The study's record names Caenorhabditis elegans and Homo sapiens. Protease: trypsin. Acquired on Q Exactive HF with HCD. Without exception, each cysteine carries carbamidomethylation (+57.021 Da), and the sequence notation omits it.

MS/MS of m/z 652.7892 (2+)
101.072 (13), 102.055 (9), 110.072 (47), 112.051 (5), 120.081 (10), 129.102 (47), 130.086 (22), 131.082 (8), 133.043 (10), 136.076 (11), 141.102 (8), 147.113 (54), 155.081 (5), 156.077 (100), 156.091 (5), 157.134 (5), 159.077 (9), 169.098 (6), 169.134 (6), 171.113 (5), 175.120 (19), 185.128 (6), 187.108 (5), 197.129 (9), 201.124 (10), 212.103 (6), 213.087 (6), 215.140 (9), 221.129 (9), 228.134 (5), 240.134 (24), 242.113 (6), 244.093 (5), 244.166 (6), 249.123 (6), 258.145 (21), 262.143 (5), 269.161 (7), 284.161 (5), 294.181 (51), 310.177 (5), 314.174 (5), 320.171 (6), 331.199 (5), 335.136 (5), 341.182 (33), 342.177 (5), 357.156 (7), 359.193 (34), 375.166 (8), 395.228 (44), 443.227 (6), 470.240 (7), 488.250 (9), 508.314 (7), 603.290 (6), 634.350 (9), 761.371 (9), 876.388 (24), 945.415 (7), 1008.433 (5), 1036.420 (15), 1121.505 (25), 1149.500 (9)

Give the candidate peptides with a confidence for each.
RYPGEGTDCIH, 0.99

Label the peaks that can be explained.
E immonium 102.055, H immonium 110.072, C(cam) immonium 133.043, Y immonium 136.076, y_1 156.077, int. GEG 244.093, y_2 269.161, b_2 320.171, b_5 603.290, b_8 876.388, b_9 1036.420, a_10 1121.505, b_10 1149.500

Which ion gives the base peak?
The peak at m/z 156.077 comes from y_1, that is, the last residue (H), charge 1+.

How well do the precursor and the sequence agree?
theoretical_mz=652.7880; error=+1.8 ppm.

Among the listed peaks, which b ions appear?
b2, b5, b8, b9 and b10.